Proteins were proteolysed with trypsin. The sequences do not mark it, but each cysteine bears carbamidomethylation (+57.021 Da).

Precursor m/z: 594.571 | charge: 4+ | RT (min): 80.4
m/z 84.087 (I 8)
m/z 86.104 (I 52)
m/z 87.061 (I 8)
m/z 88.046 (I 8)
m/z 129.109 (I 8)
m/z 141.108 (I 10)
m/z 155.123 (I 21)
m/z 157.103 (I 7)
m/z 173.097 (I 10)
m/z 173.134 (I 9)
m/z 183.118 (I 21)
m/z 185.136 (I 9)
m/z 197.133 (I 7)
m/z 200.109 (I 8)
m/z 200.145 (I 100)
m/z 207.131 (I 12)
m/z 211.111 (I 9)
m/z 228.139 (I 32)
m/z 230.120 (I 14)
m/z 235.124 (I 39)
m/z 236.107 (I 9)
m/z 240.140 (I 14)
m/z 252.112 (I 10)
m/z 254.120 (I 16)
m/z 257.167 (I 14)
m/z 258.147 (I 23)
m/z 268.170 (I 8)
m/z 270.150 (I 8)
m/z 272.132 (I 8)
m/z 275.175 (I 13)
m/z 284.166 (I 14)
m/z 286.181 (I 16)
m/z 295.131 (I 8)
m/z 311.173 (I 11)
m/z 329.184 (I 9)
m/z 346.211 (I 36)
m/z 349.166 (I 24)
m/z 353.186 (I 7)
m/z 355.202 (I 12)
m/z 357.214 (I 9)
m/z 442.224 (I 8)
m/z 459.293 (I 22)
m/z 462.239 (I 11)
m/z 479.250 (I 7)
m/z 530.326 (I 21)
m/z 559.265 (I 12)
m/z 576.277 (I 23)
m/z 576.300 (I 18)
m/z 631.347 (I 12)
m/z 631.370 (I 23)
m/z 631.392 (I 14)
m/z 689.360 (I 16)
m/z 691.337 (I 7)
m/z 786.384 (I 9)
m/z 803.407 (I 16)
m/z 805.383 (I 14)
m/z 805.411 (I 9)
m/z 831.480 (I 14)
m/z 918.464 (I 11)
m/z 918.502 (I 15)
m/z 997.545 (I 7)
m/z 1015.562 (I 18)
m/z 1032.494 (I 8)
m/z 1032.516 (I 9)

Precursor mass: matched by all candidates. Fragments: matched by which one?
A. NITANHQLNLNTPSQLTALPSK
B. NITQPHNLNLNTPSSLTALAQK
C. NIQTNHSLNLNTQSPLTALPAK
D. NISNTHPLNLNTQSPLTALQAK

B (NITQPHNLNLNTPSSLTALAQK). Matching b and y ions: 2 for A, 14 for B, 1 for C and 6 for D.

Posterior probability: 99%
Fragment assignments: [(275.175, "y2"), (346.211, "y3"), (459.293, "y4"), (530.326, "y5"), (631.370, "y6"), (831.480, "y8"), (918.502, "y9"), (1015.562, "y10"), (228.139, "b2"), (329.184, "b3"), (691.337, "b6"), (805.383, "b7"), (918.464, "b8"), (1032.516, "b9"), (258.147, "y2-NH3"), (997.545, "y10-H2O"), (211.111, "b2-NH3"), (311.173, "b3-H2O"), (200.145, "a2"), (252.112, "internal HN"), (357.214, "internal TALA"), (462.239, "internal PHNL"), (576.277, "internal PHNLN"), (689.360, "internal PHNLNL")]